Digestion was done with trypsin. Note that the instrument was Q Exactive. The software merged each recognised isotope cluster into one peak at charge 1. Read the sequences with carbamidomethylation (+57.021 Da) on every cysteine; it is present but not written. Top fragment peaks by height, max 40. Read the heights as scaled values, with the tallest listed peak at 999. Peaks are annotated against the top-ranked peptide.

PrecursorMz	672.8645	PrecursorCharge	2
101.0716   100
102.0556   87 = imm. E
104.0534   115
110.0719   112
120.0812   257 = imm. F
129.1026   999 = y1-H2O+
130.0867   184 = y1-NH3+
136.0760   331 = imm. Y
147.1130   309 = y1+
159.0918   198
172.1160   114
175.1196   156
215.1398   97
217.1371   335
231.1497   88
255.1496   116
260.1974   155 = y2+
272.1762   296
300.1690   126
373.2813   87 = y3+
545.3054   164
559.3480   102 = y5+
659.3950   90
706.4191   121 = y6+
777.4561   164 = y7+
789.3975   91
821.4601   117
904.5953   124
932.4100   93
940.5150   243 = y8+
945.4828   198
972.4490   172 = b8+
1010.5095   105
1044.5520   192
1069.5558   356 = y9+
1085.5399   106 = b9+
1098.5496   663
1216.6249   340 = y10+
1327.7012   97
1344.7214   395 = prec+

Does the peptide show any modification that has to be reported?
None to report.

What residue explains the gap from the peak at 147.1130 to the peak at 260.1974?
Gap: 113.0844 | Match: leucine or isoleucine (L/I) | Residue mass: 113.0841

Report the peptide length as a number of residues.
Residues: 11.

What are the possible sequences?
KFEYAFGELLK
Conf.: very strong, 99%

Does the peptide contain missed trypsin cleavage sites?
Cleavage did not occur after K1; the total is 1.

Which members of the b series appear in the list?
b8 and b9.